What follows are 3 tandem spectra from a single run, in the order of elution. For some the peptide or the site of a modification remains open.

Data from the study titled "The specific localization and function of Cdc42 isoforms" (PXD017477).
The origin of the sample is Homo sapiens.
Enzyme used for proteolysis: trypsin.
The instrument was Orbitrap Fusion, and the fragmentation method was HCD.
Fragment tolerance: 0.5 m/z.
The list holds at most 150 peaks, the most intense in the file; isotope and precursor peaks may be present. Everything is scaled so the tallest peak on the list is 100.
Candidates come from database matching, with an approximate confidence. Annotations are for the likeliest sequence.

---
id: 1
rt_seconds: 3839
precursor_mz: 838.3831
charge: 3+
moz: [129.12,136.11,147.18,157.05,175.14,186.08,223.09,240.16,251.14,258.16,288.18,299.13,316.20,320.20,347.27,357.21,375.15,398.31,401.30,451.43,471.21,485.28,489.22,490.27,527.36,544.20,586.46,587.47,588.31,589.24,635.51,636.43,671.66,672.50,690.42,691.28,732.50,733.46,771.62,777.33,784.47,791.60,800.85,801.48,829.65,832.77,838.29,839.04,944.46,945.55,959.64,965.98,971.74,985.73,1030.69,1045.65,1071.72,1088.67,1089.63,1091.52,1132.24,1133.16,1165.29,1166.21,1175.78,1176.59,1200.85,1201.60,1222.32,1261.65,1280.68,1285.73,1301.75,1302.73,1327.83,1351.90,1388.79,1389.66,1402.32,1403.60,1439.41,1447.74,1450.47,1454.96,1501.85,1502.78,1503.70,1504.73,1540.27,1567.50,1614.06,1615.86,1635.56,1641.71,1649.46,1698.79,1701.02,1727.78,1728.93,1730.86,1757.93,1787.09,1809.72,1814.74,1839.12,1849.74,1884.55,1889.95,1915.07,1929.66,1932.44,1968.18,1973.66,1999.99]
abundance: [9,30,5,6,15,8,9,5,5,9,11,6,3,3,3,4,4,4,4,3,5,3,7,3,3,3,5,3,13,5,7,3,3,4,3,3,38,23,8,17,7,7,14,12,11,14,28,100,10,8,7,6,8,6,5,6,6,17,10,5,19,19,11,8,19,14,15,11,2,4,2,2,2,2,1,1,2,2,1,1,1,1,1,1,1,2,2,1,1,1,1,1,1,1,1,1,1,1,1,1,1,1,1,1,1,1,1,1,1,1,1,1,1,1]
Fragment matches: 175.14 y1 +R | 288.18 y2 +L | 401.30 y3 +L | 672.50 y6 +PAC | 985.73 y9 +EAL | 800.85 y14 2+ | 971.74 y17 2+ +CTH | 1088.67 y19 2+ +SF | 1132.24 y20 2+ +S | 1175.78 y21 2+ +S | 251.14 b2 +YS | 1280.68 b11 | 691.28 b12 2+ +T | 829.65 b14 2+ +M[+15.9949]E | 157.05 y1-H2O | 320.20 b3-H2O | 223.09 a2 | 544.20 a5 | 832.77 p-H2O 3+ | 136.11 immonium Y
Peptide call: YSSSFCTHD[-18.0106]RNTM[+15.9949]EALPACLLR
Certainty: 30%
Alternative assignments: YSSSFCTHDRNT[-18.0106]M[+15.9949]EALPACLLR, 5%; something else, 65%
Positional isomers that this scan does not fully resolve.

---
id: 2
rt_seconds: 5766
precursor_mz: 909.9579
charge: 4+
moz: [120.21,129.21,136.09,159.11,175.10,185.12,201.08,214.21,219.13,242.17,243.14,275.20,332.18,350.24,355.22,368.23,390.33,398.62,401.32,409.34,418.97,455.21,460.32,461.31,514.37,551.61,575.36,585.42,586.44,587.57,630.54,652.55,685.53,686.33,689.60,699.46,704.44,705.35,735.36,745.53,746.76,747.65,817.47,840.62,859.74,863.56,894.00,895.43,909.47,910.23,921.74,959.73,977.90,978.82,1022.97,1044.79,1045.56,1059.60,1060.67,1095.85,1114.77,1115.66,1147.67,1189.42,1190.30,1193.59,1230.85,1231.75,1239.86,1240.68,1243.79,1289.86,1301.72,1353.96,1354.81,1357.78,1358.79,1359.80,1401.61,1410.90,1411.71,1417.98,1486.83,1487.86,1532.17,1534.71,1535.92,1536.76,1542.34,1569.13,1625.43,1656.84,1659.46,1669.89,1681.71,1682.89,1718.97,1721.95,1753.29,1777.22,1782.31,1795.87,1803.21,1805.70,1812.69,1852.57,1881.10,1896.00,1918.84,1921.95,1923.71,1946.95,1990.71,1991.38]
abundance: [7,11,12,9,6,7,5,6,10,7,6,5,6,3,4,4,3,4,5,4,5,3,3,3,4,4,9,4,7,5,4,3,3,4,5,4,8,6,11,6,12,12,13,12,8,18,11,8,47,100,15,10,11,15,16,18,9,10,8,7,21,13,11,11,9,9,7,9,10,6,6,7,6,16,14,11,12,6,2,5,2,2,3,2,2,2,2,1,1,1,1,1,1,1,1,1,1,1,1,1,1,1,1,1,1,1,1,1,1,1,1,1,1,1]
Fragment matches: 275.20 y3 +AGK | 390.33 y4 +D | 575.36 y6 +GK | 704.44 y7 +E | 817.47 y8 +L | 409.34 y8 2+ | 1059.60 y10 +EI | 630.54 y12 2+ +TV | 1534.71 y15 +CGD | 418.97 b7 2+ | 746.76 b13 2+ | 921.74 b15 2+ +WY | 977.90 b16 2+ +L | 652.55 b16 3+ | 1189.42 b20 2+ | 1239.86 b21 2+ +T | 1353.96 b23 2+ +VE | 686.33 y7-H2O | 129.21 a1 | 120.21 immonium F | 136.09 immonium Y | 159.11 immonium W | 1060.67 y10 M+1
Peptide call: RRPVVVEPISDEDWYLFCGDTVEILEGKDAGK with an M+1 precursor
Certainty: 40%
Alternative assignments: something else, 60%

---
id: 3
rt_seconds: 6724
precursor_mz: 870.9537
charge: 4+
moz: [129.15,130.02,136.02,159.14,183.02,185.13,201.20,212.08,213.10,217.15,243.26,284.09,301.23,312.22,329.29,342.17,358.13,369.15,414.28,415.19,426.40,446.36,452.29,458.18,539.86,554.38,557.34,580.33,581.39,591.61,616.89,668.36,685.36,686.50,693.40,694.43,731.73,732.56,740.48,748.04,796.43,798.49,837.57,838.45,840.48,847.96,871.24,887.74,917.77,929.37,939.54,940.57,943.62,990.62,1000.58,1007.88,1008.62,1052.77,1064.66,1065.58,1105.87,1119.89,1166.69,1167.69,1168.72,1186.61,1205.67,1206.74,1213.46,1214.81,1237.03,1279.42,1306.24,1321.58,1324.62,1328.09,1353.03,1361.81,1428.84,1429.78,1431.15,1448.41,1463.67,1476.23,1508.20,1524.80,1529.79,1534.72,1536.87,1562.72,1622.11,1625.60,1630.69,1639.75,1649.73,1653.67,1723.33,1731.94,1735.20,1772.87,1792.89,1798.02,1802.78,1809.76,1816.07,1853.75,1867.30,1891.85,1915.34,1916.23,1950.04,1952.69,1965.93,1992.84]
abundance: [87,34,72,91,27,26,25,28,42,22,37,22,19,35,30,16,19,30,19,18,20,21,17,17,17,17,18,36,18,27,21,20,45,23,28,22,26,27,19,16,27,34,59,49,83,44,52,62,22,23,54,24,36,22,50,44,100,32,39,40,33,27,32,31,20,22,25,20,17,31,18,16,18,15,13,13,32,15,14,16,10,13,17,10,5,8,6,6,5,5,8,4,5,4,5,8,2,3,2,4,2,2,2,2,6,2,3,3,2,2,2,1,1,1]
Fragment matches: 452.29 y3 +YNR | 580.33 y4 +Q | 693.40 y5 +I | 840.48 y6 +F | 939.54 y7 +V | 1052.77 y8 +L | 1166.69 y9 +N | 1353.03 y10 +W | 446.36 b9 2+ | 990.62 b10 +V | 616.89 b12 2+ +NQ | 837.57 b16 2+ | 1772.87 b17 +V | 943.62 b18 2+ +L | 1007.88 b19 2+ +E | 1064.66 b20 2+ +I | 1214.81 b22 2+ +WN | 847.96 b23 3+ +L | 1653.67 b29 2+ | 1205.67 b22-H2O 2+ | 136.02 immonium Y | 159.14 immonium W | 581.39 y4 M+1 | 940.57 y7 M+1
Peptide call: IGGRDAAHLVNQDDPNVLEIWNLVFIQYNR with an M+1 precursor
Certainty: 95%